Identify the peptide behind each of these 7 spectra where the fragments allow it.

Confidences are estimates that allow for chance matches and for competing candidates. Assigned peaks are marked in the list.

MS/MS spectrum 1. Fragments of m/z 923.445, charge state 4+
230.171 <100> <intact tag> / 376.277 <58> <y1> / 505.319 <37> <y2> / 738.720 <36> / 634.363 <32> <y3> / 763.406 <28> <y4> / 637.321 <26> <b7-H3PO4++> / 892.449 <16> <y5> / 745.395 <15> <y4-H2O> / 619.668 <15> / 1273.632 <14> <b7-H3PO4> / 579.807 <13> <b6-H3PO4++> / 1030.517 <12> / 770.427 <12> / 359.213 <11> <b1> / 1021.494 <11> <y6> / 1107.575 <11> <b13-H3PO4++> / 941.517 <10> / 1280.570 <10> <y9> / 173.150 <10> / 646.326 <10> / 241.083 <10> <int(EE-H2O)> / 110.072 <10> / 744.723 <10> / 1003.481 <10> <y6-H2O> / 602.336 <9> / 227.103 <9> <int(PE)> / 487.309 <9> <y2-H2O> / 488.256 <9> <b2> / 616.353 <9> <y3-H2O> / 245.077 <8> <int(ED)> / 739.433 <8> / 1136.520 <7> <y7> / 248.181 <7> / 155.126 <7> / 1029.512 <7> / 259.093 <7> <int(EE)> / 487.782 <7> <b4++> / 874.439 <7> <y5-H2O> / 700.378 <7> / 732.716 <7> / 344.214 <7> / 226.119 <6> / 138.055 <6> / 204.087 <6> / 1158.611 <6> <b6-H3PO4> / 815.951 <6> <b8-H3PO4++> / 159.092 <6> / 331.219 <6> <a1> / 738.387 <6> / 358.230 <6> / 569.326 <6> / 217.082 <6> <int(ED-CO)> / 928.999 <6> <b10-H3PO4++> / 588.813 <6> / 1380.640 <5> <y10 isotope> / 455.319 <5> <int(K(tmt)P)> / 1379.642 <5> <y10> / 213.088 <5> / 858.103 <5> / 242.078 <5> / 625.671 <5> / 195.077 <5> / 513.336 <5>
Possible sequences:
#1 (tmt)-EEK(tmt)ES(ph)DDK(tmt)PEIEDVGSDEEEEEK(tmt) [99%]

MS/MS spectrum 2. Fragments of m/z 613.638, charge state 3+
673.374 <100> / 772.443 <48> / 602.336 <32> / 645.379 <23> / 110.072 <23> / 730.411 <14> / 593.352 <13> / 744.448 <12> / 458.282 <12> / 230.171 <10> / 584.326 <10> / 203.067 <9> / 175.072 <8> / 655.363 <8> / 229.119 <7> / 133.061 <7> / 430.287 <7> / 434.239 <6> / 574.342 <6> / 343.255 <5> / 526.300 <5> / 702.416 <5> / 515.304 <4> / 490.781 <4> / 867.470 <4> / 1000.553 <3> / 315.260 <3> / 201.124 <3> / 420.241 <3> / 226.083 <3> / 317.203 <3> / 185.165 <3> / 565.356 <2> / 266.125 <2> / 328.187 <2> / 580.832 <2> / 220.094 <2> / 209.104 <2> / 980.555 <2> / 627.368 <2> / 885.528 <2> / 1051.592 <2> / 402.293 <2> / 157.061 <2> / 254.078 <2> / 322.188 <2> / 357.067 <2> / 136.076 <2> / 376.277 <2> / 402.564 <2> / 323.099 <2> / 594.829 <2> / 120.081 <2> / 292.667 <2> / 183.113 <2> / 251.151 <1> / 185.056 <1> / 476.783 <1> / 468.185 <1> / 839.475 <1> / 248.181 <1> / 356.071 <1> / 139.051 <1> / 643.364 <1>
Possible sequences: unidentified

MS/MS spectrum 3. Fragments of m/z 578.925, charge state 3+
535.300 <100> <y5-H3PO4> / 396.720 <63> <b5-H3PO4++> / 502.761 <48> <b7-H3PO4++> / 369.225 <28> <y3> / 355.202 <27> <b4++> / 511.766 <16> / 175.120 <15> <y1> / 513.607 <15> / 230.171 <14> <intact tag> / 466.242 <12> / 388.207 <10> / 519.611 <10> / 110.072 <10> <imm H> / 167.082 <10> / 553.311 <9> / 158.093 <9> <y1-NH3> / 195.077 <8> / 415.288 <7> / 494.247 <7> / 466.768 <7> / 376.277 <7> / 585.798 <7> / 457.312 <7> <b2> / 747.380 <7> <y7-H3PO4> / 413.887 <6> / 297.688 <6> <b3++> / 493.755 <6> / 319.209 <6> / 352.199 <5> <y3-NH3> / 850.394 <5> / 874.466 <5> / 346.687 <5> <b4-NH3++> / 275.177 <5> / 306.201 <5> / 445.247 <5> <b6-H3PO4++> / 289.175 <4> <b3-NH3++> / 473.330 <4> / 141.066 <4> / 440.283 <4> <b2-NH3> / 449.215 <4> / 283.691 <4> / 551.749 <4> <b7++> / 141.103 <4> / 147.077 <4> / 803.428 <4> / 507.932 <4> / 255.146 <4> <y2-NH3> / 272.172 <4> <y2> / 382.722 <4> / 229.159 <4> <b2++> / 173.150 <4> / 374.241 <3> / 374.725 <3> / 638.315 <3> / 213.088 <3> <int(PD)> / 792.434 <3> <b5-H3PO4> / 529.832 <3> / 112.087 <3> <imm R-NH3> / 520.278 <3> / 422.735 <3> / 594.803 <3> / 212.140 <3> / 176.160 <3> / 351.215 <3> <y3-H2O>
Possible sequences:
#1 (tmt)-ARHDT(ph)PDPS(ph)PPR [99%]

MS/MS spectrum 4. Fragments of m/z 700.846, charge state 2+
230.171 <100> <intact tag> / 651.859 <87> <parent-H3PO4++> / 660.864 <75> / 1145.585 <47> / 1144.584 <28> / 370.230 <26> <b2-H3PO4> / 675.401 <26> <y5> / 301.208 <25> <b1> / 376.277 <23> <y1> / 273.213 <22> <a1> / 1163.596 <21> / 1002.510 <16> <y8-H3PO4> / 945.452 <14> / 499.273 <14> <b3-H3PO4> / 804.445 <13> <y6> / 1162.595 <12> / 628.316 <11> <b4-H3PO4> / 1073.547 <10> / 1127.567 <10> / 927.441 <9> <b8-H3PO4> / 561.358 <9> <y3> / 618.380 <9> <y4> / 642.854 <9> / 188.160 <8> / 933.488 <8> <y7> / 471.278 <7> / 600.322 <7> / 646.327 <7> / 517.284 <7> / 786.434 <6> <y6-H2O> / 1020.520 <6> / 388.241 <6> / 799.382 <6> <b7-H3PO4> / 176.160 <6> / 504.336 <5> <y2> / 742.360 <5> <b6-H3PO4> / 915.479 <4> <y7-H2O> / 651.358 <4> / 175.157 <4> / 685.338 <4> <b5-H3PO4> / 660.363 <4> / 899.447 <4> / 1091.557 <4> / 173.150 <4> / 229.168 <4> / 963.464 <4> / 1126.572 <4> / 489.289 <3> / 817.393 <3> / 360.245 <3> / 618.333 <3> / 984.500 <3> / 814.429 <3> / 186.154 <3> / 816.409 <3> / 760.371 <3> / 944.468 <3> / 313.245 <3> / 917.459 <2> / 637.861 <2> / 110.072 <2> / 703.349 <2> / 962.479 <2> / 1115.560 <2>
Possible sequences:
#1 (tmt)-AS(ph)EEGGGQK(tmt) [99%]

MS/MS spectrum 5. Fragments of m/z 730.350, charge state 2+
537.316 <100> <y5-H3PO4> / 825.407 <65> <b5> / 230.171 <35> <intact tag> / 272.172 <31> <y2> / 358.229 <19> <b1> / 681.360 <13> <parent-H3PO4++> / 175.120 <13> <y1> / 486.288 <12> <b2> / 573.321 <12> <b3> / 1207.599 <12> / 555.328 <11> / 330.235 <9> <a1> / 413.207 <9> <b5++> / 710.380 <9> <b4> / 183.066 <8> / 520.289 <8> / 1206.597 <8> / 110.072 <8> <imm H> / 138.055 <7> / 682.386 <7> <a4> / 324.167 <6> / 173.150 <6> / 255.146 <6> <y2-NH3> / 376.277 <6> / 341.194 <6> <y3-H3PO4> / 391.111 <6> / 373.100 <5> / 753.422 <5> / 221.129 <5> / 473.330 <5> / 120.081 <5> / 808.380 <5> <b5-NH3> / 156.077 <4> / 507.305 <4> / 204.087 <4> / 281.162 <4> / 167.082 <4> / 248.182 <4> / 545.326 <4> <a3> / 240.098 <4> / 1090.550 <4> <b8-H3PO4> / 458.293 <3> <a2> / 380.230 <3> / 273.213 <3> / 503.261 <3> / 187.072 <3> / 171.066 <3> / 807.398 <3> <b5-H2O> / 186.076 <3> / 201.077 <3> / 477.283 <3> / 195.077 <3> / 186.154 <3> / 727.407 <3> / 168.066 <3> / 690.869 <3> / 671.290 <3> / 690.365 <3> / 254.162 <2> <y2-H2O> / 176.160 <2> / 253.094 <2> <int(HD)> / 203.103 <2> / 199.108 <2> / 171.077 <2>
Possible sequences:
#1 (tmt)-QQSHDPVS(ph)PR [99%]

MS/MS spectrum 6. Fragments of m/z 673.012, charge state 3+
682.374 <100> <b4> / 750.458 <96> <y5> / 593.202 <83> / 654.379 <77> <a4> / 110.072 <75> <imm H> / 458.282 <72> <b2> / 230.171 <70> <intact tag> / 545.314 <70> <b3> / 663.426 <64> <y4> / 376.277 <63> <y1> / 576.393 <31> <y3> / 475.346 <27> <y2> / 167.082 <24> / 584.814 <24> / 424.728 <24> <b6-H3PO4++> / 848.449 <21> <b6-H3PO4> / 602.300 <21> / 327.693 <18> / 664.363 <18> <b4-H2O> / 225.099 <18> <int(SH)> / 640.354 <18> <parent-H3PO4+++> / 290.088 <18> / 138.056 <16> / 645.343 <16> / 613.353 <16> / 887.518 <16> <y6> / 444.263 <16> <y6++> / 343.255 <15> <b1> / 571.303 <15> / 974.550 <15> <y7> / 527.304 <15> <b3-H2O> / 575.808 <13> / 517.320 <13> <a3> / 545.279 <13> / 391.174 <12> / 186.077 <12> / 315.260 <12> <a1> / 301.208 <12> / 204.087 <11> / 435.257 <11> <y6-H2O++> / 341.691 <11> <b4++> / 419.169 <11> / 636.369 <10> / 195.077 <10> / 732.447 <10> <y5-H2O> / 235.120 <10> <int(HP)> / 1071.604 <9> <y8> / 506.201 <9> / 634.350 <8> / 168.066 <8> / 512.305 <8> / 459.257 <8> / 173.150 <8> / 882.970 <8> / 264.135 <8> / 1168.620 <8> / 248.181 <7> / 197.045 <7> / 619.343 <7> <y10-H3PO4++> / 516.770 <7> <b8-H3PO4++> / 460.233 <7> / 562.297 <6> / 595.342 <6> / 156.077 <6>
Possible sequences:
#1 (tmt)-IDSHPS(ph)PSHSSTVK(tmt) [99%]

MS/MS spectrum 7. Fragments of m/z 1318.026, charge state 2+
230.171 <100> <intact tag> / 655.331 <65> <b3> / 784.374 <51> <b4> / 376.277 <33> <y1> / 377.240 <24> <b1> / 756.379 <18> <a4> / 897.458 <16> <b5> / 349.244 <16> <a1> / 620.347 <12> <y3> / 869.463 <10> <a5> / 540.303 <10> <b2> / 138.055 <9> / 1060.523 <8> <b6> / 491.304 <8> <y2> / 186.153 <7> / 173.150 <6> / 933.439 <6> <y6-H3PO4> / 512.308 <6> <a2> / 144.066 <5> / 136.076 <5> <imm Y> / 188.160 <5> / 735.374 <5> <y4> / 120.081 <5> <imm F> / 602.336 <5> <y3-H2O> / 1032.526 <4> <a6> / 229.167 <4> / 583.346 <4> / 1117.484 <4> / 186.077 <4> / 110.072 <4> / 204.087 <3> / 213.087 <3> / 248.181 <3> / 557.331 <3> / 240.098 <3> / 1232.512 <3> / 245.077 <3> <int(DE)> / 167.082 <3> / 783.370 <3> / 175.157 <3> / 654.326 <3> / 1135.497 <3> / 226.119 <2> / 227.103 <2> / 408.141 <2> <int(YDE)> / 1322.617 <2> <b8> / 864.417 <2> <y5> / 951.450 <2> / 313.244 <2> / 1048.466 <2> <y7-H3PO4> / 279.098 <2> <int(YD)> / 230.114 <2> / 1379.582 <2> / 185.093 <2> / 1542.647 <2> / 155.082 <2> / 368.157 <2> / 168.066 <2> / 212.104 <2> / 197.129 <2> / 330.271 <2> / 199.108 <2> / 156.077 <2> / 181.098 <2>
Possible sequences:
#1 (tmt)-FYDEIYFDS(ph)DS(ph)EDEDK(tmt) [95%]

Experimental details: Organism(s): Mus musculus.